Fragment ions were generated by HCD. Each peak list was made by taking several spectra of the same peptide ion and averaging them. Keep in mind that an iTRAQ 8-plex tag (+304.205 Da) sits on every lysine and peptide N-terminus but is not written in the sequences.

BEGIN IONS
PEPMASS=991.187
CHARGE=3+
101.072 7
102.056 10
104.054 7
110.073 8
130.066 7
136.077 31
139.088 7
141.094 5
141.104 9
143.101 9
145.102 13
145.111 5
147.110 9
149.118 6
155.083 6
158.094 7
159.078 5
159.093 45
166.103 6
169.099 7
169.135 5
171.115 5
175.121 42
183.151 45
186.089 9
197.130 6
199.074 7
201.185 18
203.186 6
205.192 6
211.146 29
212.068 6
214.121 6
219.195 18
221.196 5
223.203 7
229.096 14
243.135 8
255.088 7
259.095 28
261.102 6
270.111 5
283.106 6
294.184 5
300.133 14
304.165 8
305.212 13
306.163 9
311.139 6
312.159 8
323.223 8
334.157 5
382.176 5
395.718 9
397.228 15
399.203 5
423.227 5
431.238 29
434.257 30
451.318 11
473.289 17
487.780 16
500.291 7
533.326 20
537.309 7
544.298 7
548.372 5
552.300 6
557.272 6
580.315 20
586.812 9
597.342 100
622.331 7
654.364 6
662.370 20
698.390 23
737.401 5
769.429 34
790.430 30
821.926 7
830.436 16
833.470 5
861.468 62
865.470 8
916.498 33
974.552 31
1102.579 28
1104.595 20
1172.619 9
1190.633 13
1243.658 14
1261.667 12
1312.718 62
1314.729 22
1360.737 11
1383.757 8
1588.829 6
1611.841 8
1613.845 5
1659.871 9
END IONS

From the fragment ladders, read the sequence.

A precursor at m/z 991.187 with charge 3+ means a neutral mass of 2970.539 Da.

Starting from water plus a proton (19.018), the y series reads from the C-terminus:
y1 175.121: +156.103 = R
y2 304.165: +129.044 = E
y4 500.291: +196.126 = possibly P + V (order not shown)
y5 597.342: +97.051 = P
y6 698.390: +101.048 = T
y7 769.429: +71.039 = A
y8 916.498: +147.069 = F
y9 1102.579: +186.081 = W
y11 1312.718: +210.139 = possibly L/I + P (order not shown)
y12 1383.757: +71.039 = A
y14 1611.841: +228.084 = possibly M + P, or N + N (order not shown)
From the last y ion to the whole peptide (MH+): 1359.71 = a gap that this step does not resolve

The b series is read from the N-terminus and starts from a proton (1.007):
b1 434.257: +433.250 = E with the terminal +304.21
b2 533.326: +99.069 = V
b3 662.370: +129.044 = E
b4 790.430: +128.060 = Q
b5 861.468: +71.038 = A
b6 974.552: +113.084 = L/I
b8 1190.633: +216.081 = possibly C + L/I, or D + T, or E + S (order not shown)
b9 1261.667: +71.034 = A
b10 1360.737: +99.070 = V
b12 1588.829: +228.092 = possibly D + L/I, or E + V, or M + P, or N + N (order not shown)
b13 1659.871: +71.042 = A

Combined: EVEQAL<gap 216.081>AV<gap 228.092>A<gap 210.139>WFATP<gap 196.126>ER. These steps give only the mass of each gap. I and L are not distinguished.

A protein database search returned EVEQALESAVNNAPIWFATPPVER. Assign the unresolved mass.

216.081: ES, 216.075 by calculation
228.092: NN, 228.086 by calculation
210.139: PI, 210.137 by calculation
196.126: PV, 196.121 by calculation
Its calculated mass is 2970.539 Da, and the precursor gives 2970.539.

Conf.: 0.99
Peak labels: 101.07 [immonium Q], 102.06 [immonium E], 141.10 [internal AP-CO], 158.09 [y1-NH3], 159.08 [internal SA], 159.09 [immonium W], 169.10 [internal AP], 169.14 [internal PV-CO], 171.12 [internal AV], 175.12 [y1], 183.15 [internal PI-CO], 186.09 [internal NA], 197.13 [internal PV], 211.15 [internal PI], 214.12 [internal VN], 229.10 [internal NN], 243.14 [internal LE], 294.18 [internal PPV], 300.13 [internal NNA], 304.17 [y2], 305.21 [intact tag], 306.16 [internal WF-CO], 334.16 [internal WF], 397.23 [internal PIW], 399.20 [internal AVNN], 423.23 [internal PPVE], 434.26 [b1], 500.29 [y4], 533.33 [b2], 544.30 [internal PIWF], 580.32 [y5-NH3], 597.34 [y5], 662.37 [b3], 698.39 [y6], 769.43 [y7], 790.43 [b4], 833.47 [a5], 861.47 [b5], 916.50 [y8], 974.55 [b6], 1102.58 [y9], 1172.62 [b8-H2O], 1190.63 [b8], 1243.66 [b9-H2O], 1261.67 [b9], 1312.72 [y11], 1360.74 [b10], 1383.76 [y12], 1588.83 [b12], 1611.84 [y14], 1659.87 [b13]